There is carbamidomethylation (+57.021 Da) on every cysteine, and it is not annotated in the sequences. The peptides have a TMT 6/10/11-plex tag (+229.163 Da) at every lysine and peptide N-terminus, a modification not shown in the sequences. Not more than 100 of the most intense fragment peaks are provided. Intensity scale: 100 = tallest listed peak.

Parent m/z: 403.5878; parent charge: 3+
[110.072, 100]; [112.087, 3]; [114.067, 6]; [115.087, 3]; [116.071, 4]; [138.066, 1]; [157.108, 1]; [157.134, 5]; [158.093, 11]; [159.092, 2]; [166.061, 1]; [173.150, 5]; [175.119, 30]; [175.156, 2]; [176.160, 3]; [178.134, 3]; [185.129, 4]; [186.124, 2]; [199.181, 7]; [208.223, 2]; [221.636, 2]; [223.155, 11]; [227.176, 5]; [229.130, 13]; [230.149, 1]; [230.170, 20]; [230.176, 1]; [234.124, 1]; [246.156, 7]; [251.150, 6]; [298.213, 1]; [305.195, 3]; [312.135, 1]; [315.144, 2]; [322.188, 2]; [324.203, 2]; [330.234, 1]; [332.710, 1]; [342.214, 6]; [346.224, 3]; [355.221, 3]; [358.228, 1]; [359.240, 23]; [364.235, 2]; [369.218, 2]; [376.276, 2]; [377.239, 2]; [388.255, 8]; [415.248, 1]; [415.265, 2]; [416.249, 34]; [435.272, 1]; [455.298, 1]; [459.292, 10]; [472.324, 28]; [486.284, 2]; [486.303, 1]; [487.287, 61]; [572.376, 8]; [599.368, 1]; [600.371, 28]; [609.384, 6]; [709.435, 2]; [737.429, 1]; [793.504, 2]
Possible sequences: {"WALHILAR": "99%"}
Modifications: only the fixed ones; Precursor error: +1.9 ppm; From protein: Importin-7 (IPO7, O95373); Neutral mass: 1207.742 Da; Order not shown by the fragments: none
Labelled peaks: {"110.072": "Imm-H", "112.087": "Imm-R-NH3", "157.108": "y1-H2O+", "157.134": "internal-AL-CO", "158.093": "y1-NH3+", "159.092": "Imm-W", "175.119": "y1+", "185.129": "internal-AL", "199.181": "internal-IL-CO", "223.155": "internal-LH-CO", "227.176": "internal-IL", "229.130": "y2-NH3+", "230.170": "intact tag", "246.156": "y2+", "251.150": "internal-LH", "298.213": "internal-ILA", "305.195": "y5++", "322.188": "internal-ALH", "342.214": "y3-NH3+", "359.240": "y3+", "364.235": "internal-LHI", "369.218": "b4++", "388.255": "a1+", "416.249": "b1+", "435.272": "internal-ALHI", "455.298": "y4-NH3+", "459.292": "a2+", "472.324": "y4+", "487.287": "b2+", "572.376": "a3+", "600.371": "b3+", "609.384": "y5+", "709.435": "a4+", "737.429": "b4+", "793.504": "y7+"}

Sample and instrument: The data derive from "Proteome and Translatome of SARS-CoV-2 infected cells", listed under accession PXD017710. Sample species: Homo sapiens. Sample conditions: run type: fraction series; material: cells; fraction: 8. The digestion used trypsin. Mass spectrometer: Q Exactive HF. Fragmentation method: HCD.